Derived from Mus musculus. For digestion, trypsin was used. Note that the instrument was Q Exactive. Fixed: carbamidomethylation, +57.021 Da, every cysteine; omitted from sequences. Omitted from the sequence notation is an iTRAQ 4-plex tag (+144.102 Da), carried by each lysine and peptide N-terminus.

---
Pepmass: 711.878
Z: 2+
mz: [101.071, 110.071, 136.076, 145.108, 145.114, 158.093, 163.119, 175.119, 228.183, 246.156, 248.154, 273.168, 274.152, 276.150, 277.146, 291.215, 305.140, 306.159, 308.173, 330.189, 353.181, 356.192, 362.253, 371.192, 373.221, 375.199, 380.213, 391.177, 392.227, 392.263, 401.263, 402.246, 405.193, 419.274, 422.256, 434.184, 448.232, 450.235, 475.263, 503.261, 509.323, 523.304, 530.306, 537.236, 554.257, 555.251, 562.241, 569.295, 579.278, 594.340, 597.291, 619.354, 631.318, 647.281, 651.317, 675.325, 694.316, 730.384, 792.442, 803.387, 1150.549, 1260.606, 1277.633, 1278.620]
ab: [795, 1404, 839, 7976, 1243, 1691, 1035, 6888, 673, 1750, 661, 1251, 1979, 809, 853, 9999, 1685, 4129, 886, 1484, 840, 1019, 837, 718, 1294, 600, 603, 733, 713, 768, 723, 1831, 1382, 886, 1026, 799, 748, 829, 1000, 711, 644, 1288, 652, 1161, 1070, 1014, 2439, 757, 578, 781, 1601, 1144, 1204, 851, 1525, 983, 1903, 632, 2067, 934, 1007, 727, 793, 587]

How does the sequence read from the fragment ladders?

Precursor neutral mass is 1421.741 Da (m/z 711.878, charge state 2+).

For the y series, read from the C-terminus and start from water plus a proton (19.018):
y1 291.215: +272.197 = K(+144.10)
y2 422.256: +131.041 = M
y3 523.304: +101.048 = T
y4 594.340: +71.036 = A
y6 792.442: +198.102 = a gap that fits P + T (order open)
Step from the final y ion to the whole peptide (MH+): 630.31 = a gap, left open

Stepping through the b ions from the N-terminus, beginning from a proton (1.007):
b1 274.152: +273.145 = E with the terminal +144.10
b2 375.199: +101.047 = T
b3 503.261: +128.062 = Q
b4 631.318: +128.057 = Q

That gives ETQQ(198.102 Da)ATMK; these steps do not settle the rest.

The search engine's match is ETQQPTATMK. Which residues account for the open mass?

198.102: PT, 198.100 by calculation
Its calculated mass is 1421.743 Da, and the precursor gives 1421.741.

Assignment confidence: 0.99
Ions assigned:
- immonium Q, 101.071
- whole tag, 145.108
- a1+, 246.156
- b1+, 274.152
- y1+, 291.215
- internal PTAT, 371.192
- b2+, 375.199
- y2+, 422.256
- a3+, 475.263
- b3+, 503.261
- y3+, 523.304
- y4+, 594.340
- b4+, 631.318
- y6+, 792.442